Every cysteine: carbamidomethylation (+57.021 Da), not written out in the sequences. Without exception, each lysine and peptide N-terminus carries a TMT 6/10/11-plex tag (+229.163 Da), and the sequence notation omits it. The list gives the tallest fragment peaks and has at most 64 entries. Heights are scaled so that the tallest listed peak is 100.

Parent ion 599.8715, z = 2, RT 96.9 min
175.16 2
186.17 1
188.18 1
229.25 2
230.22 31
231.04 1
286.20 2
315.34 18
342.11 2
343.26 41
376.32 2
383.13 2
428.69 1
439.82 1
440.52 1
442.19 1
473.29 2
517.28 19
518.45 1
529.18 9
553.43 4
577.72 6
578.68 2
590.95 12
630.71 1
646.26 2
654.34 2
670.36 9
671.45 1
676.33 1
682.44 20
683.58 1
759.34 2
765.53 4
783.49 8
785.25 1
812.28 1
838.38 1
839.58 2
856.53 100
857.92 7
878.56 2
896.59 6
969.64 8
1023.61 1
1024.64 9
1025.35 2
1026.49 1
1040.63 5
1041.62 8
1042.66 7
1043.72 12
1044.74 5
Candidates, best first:
  LPLETLQR: 0.99
PTMs: only the fixed ones | Formula: C51[13C]4H96N13[15N]O15 | Mass error: +0.0 ppm | Share of listed intensity explained: 63% | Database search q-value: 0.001 | Protein match: Selenide (PAPYR_6069, A0ABQ8UND8) | Observed mass: 1197.728 Da | Stretches of unproven order: P2-L3
Marked peaks: y7+ at 856.53; b1+ at 343.26; b4+ at 682.44; y4+ at 517.28; a1+ at 315.34; prec-H2O++ at 590.95; b7+ at 1024.64; b5+ at 783.49; b6+ at 896.59; b5-H2O+ at 765.53; b3+ at 553.43; y1+ at 175.16; b4+ 13C at 683.58; y4+ 13C at 518.45

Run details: Source organism: Paratrimastix pyriformis. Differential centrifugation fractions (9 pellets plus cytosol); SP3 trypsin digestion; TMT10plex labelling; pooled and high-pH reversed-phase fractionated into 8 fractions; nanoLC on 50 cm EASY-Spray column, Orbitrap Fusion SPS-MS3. Sample conditions: material: cells; tmt channels: differential centrifugation subcellular fractions (LOPIT). Digestion: trypsin. The peptide ions were fragmented by CID; the mass spectrometer was Orbitrap Fusion. Expect fragment mass errors of up to 0.5 m/z.